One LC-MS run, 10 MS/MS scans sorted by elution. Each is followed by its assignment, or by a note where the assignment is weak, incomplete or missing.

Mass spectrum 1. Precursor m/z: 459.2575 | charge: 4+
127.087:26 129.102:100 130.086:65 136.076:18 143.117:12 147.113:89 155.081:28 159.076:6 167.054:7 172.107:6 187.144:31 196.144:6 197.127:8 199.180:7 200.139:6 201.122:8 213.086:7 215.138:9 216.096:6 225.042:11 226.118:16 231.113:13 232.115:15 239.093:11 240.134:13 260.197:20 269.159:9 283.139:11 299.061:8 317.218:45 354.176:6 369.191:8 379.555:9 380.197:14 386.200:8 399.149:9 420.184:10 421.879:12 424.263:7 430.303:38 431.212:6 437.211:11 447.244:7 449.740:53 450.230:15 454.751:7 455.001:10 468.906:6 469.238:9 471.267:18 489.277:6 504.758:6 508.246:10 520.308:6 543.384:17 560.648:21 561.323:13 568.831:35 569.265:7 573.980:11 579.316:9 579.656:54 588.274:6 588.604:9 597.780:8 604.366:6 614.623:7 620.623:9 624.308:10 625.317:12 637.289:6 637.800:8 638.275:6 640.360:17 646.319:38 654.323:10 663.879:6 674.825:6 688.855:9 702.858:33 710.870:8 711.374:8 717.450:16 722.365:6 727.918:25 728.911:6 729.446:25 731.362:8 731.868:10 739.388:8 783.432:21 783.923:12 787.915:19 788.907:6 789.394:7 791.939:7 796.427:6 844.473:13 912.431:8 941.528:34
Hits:
1. PGPQGAKEKPDGELLGIK | very high
Peak annotations:
y1+ 147.113
y2+ 260.197
y3+ 317.218
y4+ 430.303
y5+ 543.384
y7+ 729.446
y8+ 844.473
y9+ 941.528
y9++ 471.267
y12++ 663.879
y14++ 727.918
y15++ 791.939
y16+++ 560.648
y17+++ 579.656
b2+ 155.081
b4+ 380.197
b5+ 437.211
b6+ 508.246
b9++ 447.244
b11+++ 369.191
b13++ 646.319
b13+++ 431.212
b14++ 702.858
b14+++ 468.906
b16++ 787.915
y1-H2O+ 129.102
y1-NH3+ 130.086
y15-NH3++ 783.432
b5-NH3+ 420.184
b13-NH3++ 637.800
a2+ 127.087
precursor-H2O++++ 454.751
precursor-NH3++++ 455.001
int. AK 200.139
int. PD 213.086
int. PQ 226.118
int. GPQ 283.139
int. PQGA 354.176
int. GAKE 386.200
int. PDGE 399.149
int. PDGELL 625.317
b14+++ isotope 469.238

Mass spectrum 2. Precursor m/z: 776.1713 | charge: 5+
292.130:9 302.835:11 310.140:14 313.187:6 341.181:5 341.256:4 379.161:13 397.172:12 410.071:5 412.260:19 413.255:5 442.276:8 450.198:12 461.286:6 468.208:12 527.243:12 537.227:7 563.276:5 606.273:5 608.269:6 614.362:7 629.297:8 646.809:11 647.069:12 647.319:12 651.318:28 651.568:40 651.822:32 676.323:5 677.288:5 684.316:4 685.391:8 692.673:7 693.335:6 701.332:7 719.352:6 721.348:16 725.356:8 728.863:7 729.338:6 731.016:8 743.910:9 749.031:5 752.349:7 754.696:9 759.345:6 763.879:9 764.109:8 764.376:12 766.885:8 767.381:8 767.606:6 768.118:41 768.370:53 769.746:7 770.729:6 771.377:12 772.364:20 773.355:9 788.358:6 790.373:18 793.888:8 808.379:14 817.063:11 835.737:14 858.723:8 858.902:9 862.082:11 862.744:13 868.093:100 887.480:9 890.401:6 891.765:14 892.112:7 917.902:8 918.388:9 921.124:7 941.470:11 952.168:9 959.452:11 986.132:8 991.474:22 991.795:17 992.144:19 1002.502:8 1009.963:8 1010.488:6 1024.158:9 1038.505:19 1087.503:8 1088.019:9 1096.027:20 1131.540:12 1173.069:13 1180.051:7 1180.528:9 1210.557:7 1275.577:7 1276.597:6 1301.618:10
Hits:
1. IAYQSSASPPDSAPGSVAN[+0.9840]GHGGGRSQHTVDTTSSVPAPK | high
Peak annotations:
y4+ 412.260
y7+ 685.391
y9+ 887.480
y19++ 941.470
y21++ 1038.505
y21+++ 692.673
y22++ 1096.027
y22+++ 731.016
y23++ 1131.540
y23+++ 754.696
y26+++ 835.737
y27++ 1301.618
y27+++ 868.093
y28+++ 891.765
y31+++ 991.474
b5+ 563.276
b7+ 721.348
b8+ 808.379
b13+ 1275.577
y14-H2O++ 725.356
y22-NH3++ 1087.503
b8-H2O+ 790.373
int. PPD 310.140
int. PGSV 341.181
int. YQS 379.161
int. SPPD 397.172
int. AYQS 450.198
int. PPDSA 468.208
int. PGSVAN[+0.9840] 527.243

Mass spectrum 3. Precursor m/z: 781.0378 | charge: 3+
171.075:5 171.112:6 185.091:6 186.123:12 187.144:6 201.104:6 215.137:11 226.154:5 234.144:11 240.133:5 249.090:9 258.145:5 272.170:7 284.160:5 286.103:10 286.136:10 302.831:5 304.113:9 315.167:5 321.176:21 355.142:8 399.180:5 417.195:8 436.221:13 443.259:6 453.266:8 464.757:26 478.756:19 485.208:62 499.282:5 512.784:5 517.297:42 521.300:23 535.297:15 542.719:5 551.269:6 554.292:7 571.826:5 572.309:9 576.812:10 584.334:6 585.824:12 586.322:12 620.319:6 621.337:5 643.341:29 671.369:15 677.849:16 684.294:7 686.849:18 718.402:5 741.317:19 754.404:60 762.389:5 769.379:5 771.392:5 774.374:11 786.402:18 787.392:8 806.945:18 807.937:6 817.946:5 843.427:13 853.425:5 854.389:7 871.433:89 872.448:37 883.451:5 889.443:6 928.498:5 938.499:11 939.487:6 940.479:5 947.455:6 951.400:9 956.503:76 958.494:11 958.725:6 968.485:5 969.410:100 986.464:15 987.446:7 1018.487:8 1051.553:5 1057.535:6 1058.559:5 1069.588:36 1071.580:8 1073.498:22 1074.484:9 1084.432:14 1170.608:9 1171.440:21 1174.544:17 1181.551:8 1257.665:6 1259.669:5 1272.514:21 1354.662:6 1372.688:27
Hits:
1. GKEKEVDGLLTSDPMGS[+79.9663]PVSSK | very high
Peak annotations:
y2+ 234.144
y3+ 321.176
y5+ 517.297
y6+ 684.294
y7+ 741.317
y9+ 969.410
y9++ 485.208
y10+ 1084.432
y10++ 542.719
y12+ 1272.514
b2+ 186.123
b3+ 315.167
b4+ 443.259
b5+ 572.309
b6+ 671.369
b7+ 786.402
b8+ 843.427
b9+ 956.503
b9++ 478.756
b10+ 1069.588
b10++ 535.297
b11++ 585.824
b12+ 1257.665
b13+ 1372.688
b13++ 686.849
y5-H2O+ 499.282
y6-H3PO4+ 586.322
y7-H3PO4+ 643.341
y8-H3PO4+ 774.374
y9-H3PO4+ 871.433
y9-H2O+ 951.400
y9-H3PO4++ 436.221
y10-H3PO4+ 986.464
y11-H3PO4+ 1073.498
y12-H3PO4+ 1174.544
b5-H2O+ 554.292
b7-NH3+ 769.379
b9-H2O+ 938.499
b9-NH3+ 939.487
b11-H2O++ 576.812
b13-H2O++ 677.849
int. GL 171.112
int. LT-CO 187.144
int. LT 215.137
int. KE-H2O 240.133
int. KE 258.145
int. PVS 284.160
int. TSD-H2O 286.103
int. TSD 304.113
int. LTSD 417.195

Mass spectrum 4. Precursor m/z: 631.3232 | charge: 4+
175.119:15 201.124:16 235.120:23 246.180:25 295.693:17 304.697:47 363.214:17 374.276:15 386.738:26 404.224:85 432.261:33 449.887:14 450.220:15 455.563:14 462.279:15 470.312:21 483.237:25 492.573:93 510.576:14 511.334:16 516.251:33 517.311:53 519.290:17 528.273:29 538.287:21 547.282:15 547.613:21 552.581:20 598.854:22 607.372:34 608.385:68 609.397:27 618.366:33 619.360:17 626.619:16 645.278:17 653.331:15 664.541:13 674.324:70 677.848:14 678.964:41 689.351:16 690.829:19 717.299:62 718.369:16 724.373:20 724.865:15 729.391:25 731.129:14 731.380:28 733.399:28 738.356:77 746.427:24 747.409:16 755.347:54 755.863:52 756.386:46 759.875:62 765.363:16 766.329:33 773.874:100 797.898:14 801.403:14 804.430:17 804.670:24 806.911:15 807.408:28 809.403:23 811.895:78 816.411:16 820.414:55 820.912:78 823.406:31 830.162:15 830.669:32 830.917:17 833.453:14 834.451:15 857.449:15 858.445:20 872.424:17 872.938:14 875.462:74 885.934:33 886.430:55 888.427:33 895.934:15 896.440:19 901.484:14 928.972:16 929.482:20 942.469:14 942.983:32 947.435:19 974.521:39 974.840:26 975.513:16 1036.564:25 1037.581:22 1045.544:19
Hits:
1. RELESFRHYEQAVEQSVWVK isolated at M+2 | high
Peak annotations:
y2+ 246.180
y3+ 432.261
y5+ 618.366
y6+ 746.427
y7+ 875.462
y8+ 974.521
b4+ 528.273
b10++ 674.324
b10+++ 449.887
b11++ 738.356
b11+++ 492.573
b12++ 773.874
b12+++ 516.251
b13++ 823.406
y6-NH3+ 729.391
y7-H2O+ 857.449
y7-NH3+ 858.445
y12-H2O++ 724.373
y12-NH3++ 724.865
b12-NH3++ 765.363
b10+++ isotope 450.220

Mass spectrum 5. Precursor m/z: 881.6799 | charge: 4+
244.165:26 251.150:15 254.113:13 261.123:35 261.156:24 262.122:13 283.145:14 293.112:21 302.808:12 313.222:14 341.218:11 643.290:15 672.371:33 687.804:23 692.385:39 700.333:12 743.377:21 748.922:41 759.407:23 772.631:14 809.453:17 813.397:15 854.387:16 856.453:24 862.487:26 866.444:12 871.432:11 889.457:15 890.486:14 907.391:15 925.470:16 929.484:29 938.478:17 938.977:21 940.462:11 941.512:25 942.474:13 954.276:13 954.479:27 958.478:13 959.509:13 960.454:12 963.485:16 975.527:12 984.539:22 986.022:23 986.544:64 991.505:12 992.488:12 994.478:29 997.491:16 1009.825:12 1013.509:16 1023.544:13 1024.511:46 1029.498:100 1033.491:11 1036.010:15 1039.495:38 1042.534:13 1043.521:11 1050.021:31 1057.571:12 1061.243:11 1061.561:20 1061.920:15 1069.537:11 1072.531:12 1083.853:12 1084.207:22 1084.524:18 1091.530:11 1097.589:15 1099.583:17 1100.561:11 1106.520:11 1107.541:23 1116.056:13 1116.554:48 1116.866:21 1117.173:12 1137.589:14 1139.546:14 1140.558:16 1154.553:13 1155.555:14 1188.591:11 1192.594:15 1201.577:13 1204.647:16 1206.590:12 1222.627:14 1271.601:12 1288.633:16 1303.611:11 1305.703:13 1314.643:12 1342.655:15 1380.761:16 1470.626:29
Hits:
1. SSPYPTDVARVVNAPIFHVNSDDPEAVMYVCK isolated at M+3 | low
Peak annotations:
y5+ 643.290
y7+ 813.397
y9+ 1039.495
y13+ 1470.626
y26+++ 963.485
y28+++ 1029.498
y29+++ 1083.853
b3-H2O+ 254.113

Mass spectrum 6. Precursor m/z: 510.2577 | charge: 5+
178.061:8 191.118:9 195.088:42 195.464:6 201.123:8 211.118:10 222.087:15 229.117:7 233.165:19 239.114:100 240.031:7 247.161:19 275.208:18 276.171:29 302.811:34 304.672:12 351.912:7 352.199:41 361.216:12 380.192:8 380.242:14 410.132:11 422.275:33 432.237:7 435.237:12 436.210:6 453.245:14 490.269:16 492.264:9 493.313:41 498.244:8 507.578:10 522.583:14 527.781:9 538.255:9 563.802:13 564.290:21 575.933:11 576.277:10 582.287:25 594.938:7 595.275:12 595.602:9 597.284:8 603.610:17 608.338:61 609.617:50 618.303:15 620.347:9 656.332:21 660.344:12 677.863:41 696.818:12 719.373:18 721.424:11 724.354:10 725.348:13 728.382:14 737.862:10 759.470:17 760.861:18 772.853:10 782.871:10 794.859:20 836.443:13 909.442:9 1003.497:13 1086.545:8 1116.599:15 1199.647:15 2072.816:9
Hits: no peptide assigned

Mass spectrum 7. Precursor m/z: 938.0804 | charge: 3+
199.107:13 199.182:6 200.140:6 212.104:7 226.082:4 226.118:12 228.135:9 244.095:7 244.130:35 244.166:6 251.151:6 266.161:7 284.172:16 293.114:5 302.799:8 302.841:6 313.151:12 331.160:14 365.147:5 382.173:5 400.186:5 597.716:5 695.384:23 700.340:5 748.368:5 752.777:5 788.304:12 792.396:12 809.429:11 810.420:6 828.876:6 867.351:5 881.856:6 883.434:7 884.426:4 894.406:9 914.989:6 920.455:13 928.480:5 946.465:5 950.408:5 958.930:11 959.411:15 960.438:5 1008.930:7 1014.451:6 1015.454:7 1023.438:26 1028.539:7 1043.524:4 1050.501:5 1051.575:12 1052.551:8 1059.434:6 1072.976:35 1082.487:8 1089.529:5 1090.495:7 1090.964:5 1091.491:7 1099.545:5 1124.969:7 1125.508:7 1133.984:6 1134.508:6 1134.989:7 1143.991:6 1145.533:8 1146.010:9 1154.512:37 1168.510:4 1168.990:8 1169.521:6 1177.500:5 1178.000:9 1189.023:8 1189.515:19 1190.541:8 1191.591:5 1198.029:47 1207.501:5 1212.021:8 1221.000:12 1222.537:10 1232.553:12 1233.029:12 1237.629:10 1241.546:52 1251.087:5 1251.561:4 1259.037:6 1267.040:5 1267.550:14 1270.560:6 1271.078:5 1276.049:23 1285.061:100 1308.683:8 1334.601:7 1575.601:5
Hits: no peptide assigned

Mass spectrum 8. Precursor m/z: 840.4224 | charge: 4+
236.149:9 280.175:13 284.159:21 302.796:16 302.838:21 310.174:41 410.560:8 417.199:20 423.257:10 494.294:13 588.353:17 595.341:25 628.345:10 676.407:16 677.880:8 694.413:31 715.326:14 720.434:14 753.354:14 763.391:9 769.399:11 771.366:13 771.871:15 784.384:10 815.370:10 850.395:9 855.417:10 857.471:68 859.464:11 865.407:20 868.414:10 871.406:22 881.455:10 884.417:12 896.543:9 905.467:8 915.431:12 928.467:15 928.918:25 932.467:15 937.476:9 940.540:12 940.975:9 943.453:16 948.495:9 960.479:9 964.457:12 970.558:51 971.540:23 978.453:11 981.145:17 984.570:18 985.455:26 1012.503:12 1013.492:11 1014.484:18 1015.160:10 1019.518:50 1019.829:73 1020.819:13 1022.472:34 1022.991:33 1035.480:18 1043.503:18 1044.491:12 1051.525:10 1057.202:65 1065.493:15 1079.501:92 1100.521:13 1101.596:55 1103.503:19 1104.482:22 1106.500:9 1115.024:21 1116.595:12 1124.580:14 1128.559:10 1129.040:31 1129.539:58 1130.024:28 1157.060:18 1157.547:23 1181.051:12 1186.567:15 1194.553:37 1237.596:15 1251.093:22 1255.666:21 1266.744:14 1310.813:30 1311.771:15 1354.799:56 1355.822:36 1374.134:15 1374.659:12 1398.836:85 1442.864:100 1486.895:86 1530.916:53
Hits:
1. STLDINEMARTERPDWQNVMLYVTAIYK isolated at M+1 | very high
Peak annotations:
y2+ 310.174
y3+ 423.257
y4+ 494.294
y5+ 595.341
y6+ 694.413
y7+ 857.471
y8+ 970.558
y9+ 1101.596
y23+++ 943.453
y24+++ 981.145
y26+++ 1057.202
b4+ 417.199
b15++ 865.407
b17++ 1022.472
b18++ 1079.501
b19++ 1129.040
b20++ 1194.553
b21++ 1251.093
y6-H2O+ 676.407
b3-H2O+ 284.159
b19++ isotope 1129.539

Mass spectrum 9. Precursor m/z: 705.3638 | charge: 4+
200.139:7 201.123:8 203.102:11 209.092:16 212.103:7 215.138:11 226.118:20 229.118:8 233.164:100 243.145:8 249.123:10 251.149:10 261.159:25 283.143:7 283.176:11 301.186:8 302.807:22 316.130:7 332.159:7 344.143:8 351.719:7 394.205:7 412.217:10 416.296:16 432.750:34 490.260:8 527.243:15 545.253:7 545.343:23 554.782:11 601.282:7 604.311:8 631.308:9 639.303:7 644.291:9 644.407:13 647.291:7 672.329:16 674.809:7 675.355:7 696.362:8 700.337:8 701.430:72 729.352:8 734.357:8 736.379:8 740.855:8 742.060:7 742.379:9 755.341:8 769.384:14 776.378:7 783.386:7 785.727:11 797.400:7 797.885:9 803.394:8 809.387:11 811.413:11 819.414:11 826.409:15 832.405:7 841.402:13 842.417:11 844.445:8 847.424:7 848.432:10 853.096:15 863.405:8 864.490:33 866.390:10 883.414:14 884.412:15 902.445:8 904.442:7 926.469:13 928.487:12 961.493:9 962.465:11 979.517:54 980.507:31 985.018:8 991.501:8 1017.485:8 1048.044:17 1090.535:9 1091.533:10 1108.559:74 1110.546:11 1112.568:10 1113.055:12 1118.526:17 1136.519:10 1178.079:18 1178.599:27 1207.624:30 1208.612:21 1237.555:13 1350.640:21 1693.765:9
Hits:
1. LFTTMELMRWSTLVEDYGVELRK isolated at M+1 | very high
Peak annotations:
y3+ 416.296
y4+ 545.343
y5+ 644.407
y6+ 701.430
y7+ 864.490
y7++ 432.750
y8+ 979.517
y8++ 490.260
y9+ 1108.559
y9++ 554.782
y10+ 1207.624
y10++ 604.311
y16++ 991.501
y17++ 1048.044
y18++ 1112.568
y18+++ 742.060
y19++ 1178.079
y19+++ 785.727
y20+++ 819.414
y21+++ 853.096
b2+ 261.159
y3-NH3++ 200.139
y8-H2O+ 961.493
y9-H2O+ 1090.535
y9-NH3+ 1091.533
b2-H2O+ 243.145
b12-NH3++ 740.855
b13-NH3++ 797.400
a2+ 233.164
int. VE-CO 201.123
int. TT 203.102
int. TL 215.138
int. VE 229.118
int. FT 249.123
int. VED 344.143

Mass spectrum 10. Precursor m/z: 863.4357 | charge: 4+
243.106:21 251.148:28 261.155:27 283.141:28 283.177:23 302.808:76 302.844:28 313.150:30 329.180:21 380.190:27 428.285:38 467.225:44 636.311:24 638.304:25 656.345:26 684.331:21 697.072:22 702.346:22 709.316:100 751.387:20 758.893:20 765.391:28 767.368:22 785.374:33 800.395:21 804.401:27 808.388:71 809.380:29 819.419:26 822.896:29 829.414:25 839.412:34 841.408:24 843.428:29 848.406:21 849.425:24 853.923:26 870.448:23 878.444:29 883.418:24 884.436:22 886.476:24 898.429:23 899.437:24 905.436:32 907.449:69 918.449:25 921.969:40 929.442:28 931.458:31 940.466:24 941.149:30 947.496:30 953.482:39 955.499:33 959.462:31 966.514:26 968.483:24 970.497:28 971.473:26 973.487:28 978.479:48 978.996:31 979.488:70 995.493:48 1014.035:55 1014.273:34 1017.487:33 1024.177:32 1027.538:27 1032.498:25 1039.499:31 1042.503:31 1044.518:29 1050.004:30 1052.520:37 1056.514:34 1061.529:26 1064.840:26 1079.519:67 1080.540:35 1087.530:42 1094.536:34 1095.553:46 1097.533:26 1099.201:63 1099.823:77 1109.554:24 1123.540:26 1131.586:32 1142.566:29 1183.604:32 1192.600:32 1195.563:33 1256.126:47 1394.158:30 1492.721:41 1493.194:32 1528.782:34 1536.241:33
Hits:
1. GPPQSPVFEGVYNNSRMLHFLTAVVGSTCDVK isolated at M+1 | high
Peak annotations:
y5++ 283.141
y7+ 709.316
y8+ 808.388
y9+ 907.449
y10+ 978.479
y11+ 1079.519
y23++ 1256.126
y25++ 1394.158
y28+++ 1024.177
y29++++ 800.395
y30+++ 1099.201
y31+++ 1131.586
b4+ 380.190
b5+ 467.225
b11+ 1095.553
b23+++ 848.406
y11-H2O+ 1061.529
y18-H2O++ 973.487
y20-H2O++ 1087.530
b29-H2O++ 1536.241
int. PQS 313.150
y10+ isotope 979.488

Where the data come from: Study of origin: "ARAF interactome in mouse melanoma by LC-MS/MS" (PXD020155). Sample: Mus musculus. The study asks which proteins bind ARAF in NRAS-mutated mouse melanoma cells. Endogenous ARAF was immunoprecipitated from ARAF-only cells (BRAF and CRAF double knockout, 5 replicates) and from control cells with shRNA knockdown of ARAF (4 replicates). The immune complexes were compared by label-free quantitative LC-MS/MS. Sample conditions: strain: NRAS-mutated mouse melanoma cells; material: cultured melanoma cells; medium: HAM F-12 with 10% fetal bovine serum; extract: anti-ARAF immunoprecipitation, on-bead tryptic digest. Enzymatic digestion was performed using trypsin. Acquisition details: instrument Q Exactive HF-X, fragmentation HCD.